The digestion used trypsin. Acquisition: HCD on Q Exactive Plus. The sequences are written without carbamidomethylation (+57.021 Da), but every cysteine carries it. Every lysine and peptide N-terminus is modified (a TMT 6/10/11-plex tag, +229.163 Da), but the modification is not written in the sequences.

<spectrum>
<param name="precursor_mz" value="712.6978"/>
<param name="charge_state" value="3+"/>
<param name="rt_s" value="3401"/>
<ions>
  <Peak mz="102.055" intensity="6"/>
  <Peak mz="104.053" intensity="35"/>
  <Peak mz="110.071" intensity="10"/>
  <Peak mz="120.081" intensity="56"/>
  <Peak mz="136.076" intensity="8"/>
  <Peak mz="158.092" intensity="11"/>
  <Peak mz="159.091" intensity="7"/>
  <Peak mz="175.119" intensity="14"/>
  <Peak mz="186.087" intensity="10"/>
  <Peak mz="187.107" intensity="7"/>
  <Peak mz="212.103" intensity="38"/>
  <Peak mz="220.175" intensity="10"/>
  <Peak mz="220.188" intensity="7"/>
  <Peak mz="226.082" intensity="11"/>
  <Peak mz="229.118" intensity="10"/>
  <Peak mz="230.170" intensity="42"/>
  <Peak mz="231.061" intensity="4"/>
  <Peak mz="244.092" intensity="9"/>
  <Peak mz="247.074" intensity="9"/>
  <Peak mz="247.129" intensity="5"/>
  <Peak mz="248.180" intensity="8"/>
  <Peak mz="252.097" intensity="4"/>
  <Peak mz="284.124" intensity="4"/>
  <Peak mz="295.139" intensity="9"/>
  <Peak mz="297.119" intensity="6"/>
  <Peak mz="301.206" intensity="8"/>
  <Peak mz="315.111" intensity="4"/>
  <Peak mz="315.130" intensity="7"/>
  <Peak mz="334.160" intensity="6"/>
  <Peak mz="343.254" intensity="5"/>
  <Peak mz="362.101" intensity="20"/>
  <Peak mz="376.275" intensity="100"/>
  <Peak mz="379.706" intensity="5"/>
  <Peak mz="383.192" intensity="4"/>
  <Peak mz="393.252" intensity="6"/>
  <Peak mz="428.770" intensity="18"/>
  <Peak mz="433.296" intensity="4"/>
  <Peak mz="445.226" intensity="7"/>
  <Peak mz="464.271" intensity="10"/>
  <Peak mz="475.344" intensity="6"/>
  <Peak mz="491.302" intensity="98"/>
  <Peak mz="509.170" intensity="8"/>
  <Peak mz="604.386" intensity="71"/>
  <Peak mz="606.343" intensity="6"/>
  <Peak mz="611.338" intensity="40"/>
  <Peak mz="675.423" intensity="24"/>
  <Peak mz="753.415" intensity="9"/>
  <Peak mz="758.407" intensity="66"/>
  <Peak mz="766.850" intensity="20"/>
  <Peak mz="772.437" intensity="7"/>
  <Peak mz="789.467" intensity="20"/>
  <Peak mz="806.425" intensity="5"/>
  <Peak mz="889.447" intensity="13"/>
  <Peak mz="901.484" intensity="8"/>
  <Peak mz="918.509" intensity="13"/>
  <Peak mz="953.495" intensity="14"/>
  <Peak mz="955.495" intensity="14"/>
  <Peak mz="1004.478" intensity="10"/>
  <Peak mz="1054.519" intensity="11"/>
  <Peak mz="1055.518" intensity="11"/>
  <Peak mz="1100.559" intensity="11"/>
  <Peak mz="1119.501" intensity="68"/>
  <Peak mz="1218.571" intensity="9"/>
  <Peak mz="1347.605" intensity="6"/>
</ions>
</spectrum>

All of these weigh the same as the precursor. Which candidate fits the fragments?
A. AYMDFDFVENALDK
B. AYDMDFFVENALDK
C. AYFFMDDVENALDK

Result: C, AYFFMDDVENALDK.

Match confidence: 99%
Interpreted peaks: y1 = 376.275 | y2 = 491.302 | y3 = 604.386 | b7 = 1119.501 | b4 = 758.407 | F immonium = 120.081 | intact tag = 230.170 | b3 = 611.338 | M immonium = 104.053 | y4 = 675.423 | internal MDD = 362.101 | y5 = 789.467 | y6 = 918.509 | b5 = 889.447 | internal EN-18 = 226.082 | internal NA-28 = 158.092 | internal VE = 229.118 | b2 = 464.271 | b6 = 1004.478 | internal NA = 186.087 | b8 = 1218.571 | internal MD = 247.074 | internal EN = 244.092 | Y immonium = 136.076 | y6-17 = 901.484 | b1 = 301.206 | internal FMDD = 509.170 | internal ENA = 315.130 | y5-17 = 772.437 | E immonium = 102.055 | b9 = 1347.605 | internal ENA-18 = 297.119 | internal DD = 231.061